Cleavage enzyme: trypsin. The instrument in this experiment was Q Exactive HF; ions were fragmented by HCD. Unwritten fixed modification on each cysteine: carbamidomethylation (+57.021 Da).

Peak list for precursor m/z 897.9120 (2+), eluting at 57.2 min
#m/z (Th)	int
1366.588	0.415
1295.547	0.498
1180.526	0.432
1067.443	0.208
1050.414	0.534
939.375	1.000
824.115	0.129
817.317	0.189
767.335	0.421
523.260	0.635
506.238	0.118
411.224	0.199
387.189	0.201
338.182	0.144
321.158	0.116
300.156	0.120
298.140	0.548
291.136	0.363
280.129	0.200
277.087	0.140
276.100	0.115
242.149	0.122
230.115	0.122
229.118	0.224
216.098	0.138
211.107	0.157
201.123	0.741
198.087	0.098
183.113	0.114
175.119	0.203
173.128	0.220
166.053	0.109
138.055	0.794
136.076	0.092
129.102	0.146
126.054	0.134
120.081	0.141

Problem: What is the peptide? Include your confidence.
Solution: EVSLADLQGDEDNAYR
Conf.: very high, 99%

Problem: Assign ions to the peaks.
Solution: y1 175.119, y2 338.182, y4 523.260, y6 767.335, y8 939.375, y9 1067.443, y10 1180.526, y11 1295.547, y12 1366.588, b2 229.118, y2-NH3 321.158, y4-NH3 506.238, y9-NH3 1050.414, b2-H2O 211.107, b3-H2O 298.140, b4-H2O 411.224, a2 201.123, int. LQ 242.149, int. LAD 300.156, int. SLAD 387.189, immonium Y 136.076

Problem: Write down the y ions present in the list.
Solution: y1, y2, y4, y6, y8, y9, y10, y11 and y12.

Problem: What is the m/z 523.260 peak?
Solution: The ion at m/z 523.260 is y4, corresponding to the last 4 residues (NAYR), charge 1+.